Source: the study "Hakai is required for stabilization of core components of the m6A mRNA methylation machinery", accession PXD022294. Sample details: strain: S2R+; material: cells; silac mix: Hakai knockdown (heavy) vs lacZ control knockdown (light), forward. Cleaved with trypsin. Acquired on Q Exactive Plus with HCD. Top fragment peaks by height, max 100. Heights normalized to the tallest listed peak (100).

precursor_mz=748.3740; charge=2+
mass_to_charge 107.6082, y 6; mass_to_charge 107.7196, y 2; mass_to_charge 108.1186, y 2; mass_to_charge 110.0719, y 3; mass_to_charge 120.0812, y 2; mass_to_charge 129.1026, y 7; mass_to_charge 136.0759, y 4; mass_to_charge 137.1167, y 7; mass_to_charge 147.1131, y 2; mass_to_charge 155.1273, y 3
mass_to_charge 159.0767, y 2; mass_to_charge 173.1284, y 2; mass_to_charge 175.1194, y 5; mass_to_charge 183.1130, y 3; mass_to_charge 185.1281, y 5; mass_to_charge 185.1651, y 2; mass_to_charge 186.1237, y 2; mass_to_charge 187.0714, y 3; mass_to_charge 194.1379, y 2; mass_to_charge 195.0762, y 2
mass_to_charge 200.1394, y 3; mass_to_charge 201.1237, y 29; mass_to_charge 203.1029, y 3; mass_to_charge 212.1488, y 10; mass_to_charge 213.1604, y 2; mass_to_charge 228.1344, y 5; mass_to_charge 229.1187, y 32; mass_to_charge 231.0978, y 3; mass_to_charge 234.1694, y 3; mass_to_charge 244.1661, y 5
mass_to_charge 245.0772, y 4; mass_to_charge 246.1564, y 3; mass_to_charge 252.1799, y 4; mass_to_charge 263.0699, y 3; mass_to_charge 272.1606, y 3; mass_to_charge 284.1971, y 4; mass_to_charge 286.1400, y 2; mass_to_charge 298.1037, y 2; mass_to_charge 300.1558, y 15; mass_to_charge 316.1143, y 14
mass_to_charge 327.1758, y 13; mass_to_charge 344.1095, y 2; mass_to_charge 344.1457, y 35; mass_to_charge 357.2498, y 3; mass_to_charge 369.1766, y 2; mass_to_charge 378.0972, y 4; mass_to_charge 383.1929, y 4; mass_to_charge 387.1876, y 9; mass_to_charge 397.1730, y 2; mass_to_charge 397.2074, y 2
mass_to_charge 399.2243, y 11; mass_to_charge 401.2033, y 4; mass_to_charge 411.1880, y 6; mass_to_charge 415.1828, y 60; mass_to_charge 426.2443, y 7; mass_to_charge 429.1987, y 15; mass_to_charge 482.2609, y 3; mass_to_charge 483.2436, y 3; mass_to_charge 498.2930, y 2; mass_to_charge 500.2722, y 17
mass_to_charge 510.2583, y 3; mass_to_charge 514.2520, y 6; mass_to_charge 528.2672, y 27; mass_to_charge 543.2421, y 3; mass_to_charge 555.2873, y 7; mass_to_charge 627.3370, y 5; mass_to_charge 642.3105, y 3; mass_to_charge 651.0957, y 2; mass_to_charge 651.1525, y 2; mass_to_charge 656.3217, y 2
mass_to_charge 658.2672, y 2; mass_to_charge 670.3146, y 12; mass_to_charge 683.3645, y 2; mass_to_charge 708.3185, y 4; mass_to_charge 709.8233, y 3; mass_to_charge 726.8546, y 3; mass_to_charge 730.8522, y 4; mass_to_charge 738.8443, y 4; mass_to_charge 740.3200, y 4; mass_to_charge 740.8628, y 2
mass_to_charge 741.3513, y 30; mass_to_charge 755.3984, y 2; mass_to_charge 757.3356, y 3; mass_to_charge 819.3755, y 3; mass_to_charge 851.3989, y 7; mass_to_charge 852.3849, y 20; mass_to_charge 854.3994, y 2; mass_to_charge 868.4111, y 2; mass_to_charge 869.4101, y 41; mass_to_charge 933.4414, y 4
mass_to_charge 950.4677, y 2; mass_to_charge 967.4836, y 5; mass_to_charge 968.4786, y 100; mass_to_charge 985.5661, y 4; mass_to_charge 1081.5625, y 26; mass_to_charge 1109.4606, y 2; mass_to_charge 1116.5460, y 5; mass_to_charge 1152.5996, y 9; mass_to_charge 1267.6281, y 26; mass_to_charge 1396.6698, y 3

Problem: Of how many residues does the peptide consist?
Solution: Peptide length = 14 residues.

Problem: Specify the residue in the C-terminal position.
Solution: Lysine (K).

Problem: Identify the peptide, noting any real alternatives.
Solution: VEDAIVQADEVDGK(+8)
Certainty: secure, 99%

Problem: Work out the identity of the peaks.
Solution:
* 137.1167 = y1-H2O+
* 155.1273 = y1+
* 159.0767 = int. DA-CO
* 185.1281 = int. AI
* 185.1651 = int. IV-CO
* 187.0714 = int. DA
* 194.1379 = y2-H2O+
* 200.1394 = int. VQ-CO
* 201.1237 = a2+
* 212.1488 = y2+
* 213.1604 = int. IV
* 228.1344 = int. VQ
* 229.1187 = b2+
* 245.0772 = int. ED
* 284.1971 = int. AIV
* 298.1037 = int. EDA-H2O
* 300.1558 = int. DAI
* 316.1143 = int. EDA
* 327.1758 = y3+
* 344.1457 = b3+
* 387.1876 = a4+
* 397.1730 = b4-H2O+
* 399.2243 = int. DAIV
* 415.1828 = b4+
* 426.2443 = y4+
* 429.1987 = int. EDAI
* 500.2722 = a5+
* 510.2583 = b5-H2O+
* 528.2672 = b5+
* 555.2873 = y5+
* 627.3370 = b6+
* 670.3146 = y6+
* 741.3513 = y7+
* 755.3984 = b7+
* 851.3989 = y8-H2O+
* 852.3849 = y8-NH3+
* 869.4101 = y8+
* 950.4677 = y9-H2O+
* 968.4786 = y9+
* 1081.5625 = y10+
* 1152.5996 = y11+
* 1267.6281 = y12+
* 1396.6698 = y13+